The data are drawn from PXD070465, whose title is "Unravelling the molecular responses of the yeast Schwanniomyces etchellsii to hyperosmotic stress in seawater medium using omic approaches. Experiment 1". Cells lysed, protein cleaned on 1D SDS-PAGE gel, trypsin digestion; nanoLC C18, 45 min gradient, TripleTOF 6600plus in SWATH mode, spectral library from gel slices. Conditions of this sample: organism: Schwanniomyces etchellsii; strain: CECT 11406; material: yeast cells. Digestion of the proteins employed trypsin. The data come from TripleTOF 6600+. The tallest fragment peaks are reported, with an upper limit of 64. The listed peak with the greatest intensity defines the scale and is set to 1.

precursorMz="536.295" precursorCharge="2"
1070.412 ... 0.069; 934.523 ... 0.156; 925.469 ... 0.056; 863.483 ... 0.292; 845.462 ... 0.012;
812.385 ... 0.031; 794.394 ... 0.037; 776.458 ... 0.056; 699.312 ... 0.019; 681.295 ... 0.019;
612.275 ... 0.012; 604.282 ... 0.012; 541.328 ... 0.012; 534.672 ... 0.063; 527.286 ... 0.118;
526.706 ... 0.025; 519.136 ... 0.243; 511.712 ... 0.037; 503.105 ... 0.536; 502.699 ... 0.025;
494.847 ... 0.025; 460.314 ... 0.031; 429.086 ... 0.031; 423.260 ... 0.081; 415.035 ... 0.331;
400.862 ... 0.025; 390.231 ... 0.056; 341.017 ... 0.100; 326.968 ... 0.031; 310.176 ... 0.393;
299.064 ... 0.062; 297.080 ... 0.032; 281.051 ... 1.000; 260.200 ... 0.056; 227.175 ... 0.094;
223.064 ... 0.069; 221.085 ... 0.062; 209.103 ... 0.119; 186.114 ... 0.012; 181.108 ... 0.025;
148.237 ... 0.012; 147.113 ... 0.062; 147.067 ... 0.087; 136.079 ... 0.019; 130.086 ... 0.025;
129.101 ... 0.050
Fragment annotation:
y1 +K	147.113
y2 +L	260.200
y4 +SI	460.314
y8	776.458
y9 +S	863.483
y10 +A	934.523
b2 +HA	209.103
b7	612.275
b8 +S	699.312
b9 +I	812.385
b10 +L	925.469
y1-NH3	130.086
y9-H2O	845.462
b8-H2O	681.295
b9-H2O	794.394
a2	181.108
p-H2O++	527.286
Candidates, best first: {"HASGSTASILK": "99%"}
Molecular formula: C45H78N14O16 | Matched intensity: 24% | Backbone bonds with an ion: 7 of 10 | Precursor neutral mass: 1070.575 Da | Stretches of unproven order: G4-A7